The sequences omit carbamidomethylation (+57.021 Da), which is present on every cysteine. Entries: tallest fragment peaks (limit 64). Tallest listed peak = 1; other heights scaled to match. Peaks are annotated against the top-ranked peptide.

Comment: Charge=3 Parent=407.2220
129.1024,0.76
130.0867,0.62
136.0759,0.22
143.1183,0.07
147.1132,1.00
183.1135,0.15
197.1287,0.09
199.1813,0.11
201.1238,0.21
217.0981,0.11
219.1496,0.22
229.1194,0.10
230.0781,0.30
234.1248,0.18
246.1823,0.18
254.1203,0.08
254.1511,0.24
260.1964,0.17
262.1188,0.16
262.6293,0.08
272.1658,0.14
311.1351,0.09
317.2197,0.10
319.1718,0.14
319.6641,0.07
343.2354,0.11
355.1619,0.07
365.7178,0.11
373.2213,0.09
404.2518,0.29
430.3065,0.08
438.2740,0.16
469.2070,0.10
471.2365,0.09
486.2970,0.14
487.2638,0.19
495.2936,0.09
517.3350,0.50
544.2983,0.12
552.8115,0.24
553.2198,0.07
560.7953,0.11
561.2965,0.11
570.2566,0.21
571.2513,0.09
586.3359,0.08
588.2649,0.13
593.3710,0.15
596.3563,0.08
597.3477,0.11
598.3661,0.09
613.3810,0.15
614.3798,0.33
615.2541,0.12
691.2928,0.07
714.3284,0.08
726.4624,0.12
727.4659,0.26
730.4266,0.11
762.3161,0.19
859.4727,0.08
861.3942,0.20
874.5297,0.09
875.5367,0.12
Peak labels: {"y1": 147.1132, "y1-H2O": 129.1024, "y1-NH3": 130.0867, "a2": 219.1496, "immonium Y": 136.0759, "b7": 861.3942, "y8++": 487.2638, "y2": 260.1964, "y5": 593.3710, "y9++ 13C": 561.2965, "y6": 730.4266, "y9++": 560.7953, "y6++": 365.7178, "int. HYAV": 471.2365, "y4": 430.3065, "y7": 859.4727}
Best match: VFNEHYAVIK (prob. 99%)
Mods: none
Theoretical neutral mass: 1218.6397 Da
Bonds covered: 9 of 9
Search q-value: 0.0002
Observed mass: 1218.644 Da
Stretches of unproven order: none

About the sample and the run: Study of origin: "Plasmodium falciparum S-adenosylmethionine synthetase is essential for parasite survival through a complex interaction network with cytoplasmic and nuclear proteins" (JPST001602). The study characterises S-adenosylmethionine synthetase (PfSAMS) of Plasmodium falciparum with a conditional knockdown and proximity-dependent biotin identification (BioID). Parasite lines expressing PfSAMS fused to GFP-BirA were biotin-labelled, and biotinylated proteins from schizonts or gametocytes were enriched on streptavidin and compared with controls to define the PfSAMS interaction network. The sample: organism: Plasmodium falciparum; strain: NF54; extract: streptavidin pull-down of biotinylated proteins; method: nanoLC-MS/MS Orbitrap Exploris 480 DDA positive mode. Proteolysis: trypsin. Frag. method: HCD.